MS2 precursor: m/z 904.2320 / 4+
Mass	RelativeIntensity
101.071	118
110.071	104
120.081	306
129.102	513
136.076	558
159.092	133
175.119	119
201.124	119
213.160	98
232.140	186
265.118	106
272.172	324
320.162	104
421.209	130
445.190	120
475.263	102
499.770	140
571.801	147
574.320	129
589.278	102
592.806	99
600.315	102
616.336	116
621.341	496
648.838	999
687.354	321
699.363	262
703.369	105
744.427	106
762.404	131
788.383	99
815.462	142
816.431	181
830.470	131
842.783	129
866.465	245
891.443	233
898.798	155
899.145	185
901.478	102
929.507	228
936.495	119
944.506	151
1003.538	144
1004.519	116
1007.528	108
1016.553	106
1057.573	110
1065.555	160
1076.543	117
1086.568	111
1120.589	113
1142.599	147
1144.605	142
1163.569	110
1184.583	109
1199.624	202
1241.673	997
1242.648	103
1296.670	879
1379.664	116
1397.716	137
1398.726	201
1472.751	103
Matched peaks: [(175.119, "y1 +R"), (232.140, "y2 +G"), (475.263, "y4 +KD"), (159.092, "y4³⁺"), (703.369, "y6 +LD"), (1142.599, "y10"), (571.801, "y10²⁺"), (1199.624, "y11 +G"), (600.315, "y11²⁺"), (1296.670, "y12 +P"), (648.838, "y12²⁺"), (1397.716, "y13 +T"), (699.363, "y13²⁺"), (898.798, "y26³⁺"), (936.495, "y27³⁺ +L"), (320.162, "b3 +GVY"), (421.209, "b4 +T"), (1163.569, "b11"), (589.278, "b5-H2O"), (129.102, "a2"), (201.124, "int SL"), (213.160, "int LV"), (265.118, "int YT"), (136.076, "imm(Y)"), (1398.726, "y13+i")]
Suggested sequence: GVYTWSLLGADGRPYAPSLVLTPGPGWVLDKDGR - 90%
Formula: C167H253N43O47
Calculated mass: 3612.8729 Da
Precursor mass error: +7.2 ppm
Intensity explained: 45%
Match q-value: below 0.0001
From protein: Uncharacterized protein (Amuc_1969, B2UNR6)
Residues: 273-306
Species: Akkermansia muciniphila

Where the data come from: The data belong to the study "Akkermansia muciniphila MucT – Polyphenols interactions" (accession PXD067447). organism=Akkermansia muciniphila ATCC BAA-835. Sample details: strain: MucT (ATCC BAA-835); material: cells; medium: basal medium; treatment: vehicle control; time: 21 h. Protease for the digest: trypsin. Note that the data were acquired on Orbitrap Exploris 480 with HCD fragmentation.